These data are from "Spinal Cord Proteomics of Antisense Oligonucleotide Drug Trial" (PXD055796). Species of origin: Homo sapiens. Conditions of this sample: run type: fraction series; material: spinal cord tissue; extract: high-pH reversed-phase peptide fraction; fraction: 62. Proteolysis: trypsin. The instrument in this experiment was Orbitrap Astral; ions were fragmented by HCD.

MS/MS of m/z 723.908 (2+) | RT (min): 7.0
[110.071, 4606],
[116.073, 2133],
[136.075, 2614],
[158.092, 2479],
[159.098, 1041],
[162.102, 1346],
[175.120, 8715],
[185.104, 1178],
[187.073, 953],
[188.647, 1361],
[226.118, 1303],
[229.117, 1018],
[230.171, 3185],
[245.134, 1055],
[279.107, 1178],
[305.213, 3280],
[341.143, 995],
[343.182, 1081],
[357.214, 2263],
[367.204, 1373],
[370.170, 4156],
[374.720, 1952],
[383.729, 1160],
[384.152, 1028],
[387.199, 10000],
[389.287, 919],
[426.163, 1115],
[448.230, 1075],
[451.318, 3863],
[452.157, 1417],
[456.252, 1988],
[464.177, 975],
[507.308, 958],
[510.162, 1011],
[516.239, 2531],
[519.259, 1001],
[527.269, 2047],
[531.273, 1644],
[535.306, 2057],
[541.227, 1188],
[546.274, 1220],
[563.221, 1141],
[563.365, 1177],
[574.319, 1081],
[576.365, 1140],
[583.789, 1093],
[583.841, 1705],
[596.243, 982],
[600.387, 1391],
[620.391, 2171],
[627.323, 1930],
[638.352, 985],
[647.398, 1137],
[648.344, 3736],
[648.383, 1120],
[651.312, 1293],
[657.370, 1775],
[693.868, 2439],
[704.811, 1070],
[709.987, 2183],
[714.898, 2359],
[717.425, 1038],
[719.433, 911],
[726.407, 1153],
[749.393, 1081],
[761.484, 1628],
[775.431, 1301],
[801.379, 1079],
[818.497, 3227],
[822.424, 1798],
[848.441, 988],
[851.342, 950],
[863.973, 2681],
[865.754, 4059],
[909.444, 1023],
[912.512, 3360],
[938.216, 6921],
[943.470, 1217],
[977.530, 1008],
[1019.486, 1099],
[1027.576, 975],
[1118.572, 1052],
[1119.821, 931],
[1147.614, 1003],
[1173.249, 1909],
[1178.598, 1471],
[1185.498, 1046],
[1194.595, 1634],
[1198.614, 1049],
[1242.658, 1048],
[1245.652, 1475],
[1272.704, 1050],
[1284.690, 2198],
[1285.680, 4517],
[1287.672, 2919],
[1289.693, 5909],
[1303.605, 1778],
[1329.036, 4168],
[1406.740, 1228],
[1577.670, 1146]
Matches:
1. (tmtpro)-TEILGIEPDR (99%)
Calculated monoisotopic mass: 1445.8050 Da
Cleavages seen: 6 of 9
Source protein: Translin (TSN, Q15631)
Protein positions: 120-129
Taxon: Homo sapiens
Observed mass: 1445.801 Da
Cleavage: one end was not made by the enzyme
Stretches of unproven order: T1-E2, L4-G5, P8-D9
Identified fragments:
158.092 → y1-NH3
175.120 → y1
305.213 → whole tag
370.170 → y3-NH3
387.199 → y3
507.308 → a2
516.239 → y4
535.306 → b2
620.391 → a3
648.383 → b3
714.898 → p-H2O++
818.497 → b5
912.512 → y8
1272.704 → b9